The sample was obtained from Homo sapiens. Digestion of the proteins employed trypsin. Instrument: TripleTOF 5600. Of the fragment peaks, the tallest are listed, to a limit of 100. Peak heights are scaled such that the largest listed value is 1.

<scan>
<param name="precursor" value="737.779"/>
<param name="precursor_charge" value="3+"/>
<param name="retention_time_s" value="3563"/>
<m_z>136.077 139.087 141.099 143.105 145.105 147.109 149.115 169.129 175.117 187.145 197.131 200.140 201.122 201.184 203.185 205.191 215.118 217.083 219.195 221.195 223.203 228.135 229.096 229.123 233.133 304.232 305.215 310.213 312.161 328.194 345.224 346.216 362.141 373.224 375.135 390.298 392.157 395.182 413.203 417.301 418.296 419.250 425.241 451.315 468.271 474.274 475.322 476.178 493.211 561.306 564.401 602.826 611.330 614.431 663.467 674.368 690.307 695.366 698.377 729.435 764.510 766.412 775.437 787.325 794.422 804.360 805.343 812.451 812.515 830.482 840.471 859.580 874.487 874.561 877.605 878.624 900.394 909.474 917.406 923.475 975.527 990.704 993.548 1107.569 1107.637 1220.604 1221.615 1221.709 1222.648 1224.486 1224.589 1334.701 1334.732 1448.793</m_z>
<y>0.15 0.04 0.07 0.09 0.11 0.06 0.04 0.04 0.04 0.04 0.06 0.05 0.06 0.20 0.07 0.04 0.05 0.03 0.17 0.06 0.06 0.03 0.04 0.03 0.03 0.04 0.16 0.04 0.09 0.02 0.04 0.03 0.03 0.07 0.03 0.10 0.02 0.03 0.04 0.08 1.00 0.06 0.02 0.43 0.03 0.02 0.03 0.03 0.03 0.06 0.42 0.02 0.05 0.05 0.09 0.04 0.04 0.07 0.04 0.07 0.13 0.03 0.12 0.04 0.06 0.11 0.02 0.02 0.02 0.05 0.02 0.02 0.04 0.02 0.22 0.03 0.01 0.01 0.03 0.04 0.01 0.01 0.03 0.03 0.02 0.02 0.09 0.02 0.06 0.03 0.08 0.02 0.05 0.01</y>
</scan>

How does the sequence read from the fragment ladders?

Precursor m/z 737.779 at 3+ works out to 2210.315 Da neutral mass.

y series read C-terminus first; origin at water plus a proton (19.018):
y1 451.315: +432.297 = K(+304.21)
y2 564.401: +113.086 = L/I
y3 663.467: +99.066 = V
y4 764.510: +101.043 = T
y5 877.605: +113.095 = L/I
y6 990.704: +113.099 = L/I
Final y -> MH+: 1220.62 = a gap (residues unknown)

b ladder from the N-terminus, baseline proton = 1.007:
b1 418.296: +417.289 = L/I with the terminal +304.21
b 729.435: +311.139 = a gap (residues unknown)
b 830.482: +101.047 = T
b 993.548: +163.066 = Y
b 1221.615: +228.067 = a mass that would fit N + N

So far the sequence reads [iTRAQ8plex]-L(311.139 Da)TY(228.067 Da)LLTVLK[iTRAQ8plex], with masses in place of the unread parts. Mass does not tell L from I, so L stands for either.

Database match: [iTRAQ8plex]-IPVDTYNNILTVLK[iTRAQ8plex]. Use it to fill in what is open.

311.139: PVD, 311.148 by calculation
228.067: NN, 228.086 by calculation
Whole peptide: calculated 2210.314 Da, measured 2210.315.

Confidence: 0.99
Marked peaks: 136.077 Y immonium, 200.140 internal NI-CO, 201.122 internal TV, 217.083 internal DT, 228.135 internal NI, 390.298 a1, 392.157 internal YNN, 413.203 internal PVDT, 418.296 b1, 451.315 y1, 564.401 y2, 663.467 y3, 690.307 internal PVDTYN, 729.435 b4, 764.510 y4, 830.482 b5, 840.471 y12-NH3^2, 859.580 y5-H2O, 877.605 y5, 975.527 b6-H2O, 990.704 y6, 993.548 b6, 1221.615 b8, 1334.732 b9